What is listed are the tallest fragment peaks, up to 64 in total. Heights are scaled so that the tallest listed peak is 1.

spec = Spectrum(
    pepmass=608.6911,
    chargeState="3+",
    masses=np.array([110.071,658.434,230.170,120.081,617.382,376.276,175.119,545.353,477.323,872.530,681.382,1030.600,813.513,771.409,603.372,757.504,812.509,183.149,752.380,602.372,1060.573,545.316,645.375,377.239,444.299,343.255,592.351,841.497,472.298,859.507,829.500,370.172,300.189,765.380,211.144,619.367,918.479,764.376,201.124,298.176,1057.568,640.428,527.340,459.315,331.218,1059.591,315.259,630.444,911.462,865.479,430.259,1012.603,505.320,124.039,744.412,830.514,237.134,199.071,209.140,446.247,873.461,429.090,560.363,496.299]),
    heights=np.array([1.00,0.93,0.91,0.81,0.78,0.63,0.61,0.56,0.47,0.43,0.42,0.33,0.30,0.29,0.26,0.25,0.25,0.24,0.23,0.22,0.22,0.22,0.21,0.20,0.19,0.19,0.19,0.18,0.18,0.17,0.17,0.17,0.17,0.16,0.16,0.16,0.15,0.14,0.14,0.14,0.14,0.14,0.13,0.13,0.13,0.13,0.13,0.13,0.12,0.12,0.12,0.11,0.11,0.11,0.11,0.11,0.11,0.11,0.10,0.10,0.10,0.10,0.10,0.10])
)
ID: (tmt)-TLTIVDTGIGM(ox)TK(tmt) - 50%; else (tmt)-TLTLVDTGIGM(ox)TK(tmt) - 50%
Marked peaks (best match): cleaved tag = 230.170, b1 = 331.218, y1 = 376.276, b2 = 444.299, y2-18 = 459.315, y2 = 477.323, b3-18 = 527.340, b3 = 545.353, y3-64 = 560.363, y4-64 = 617.382, a4 = 630.444, b4-18 = 640.428, b4 = 658.434, y4 = 681.382, b5 = 757.504, b6 = 872.530, b8 = 1030.600

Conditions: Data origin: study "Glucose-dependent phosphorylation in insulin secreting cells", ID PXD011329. Sample species: Rattus norvegicus. Sample conditions: strain: INS-1E; material: cell lysate; medium: Krebs-Ringer bicarbonate HEPES buffer; multiplexed conditions: high glucose 16.7 mM and low glucose 2.5 mM at 5, 30 and 60 min. Enzyme used for proteolysis: trypsin. Measurements were performed with LTQ Orbitrap Elite as the instrument.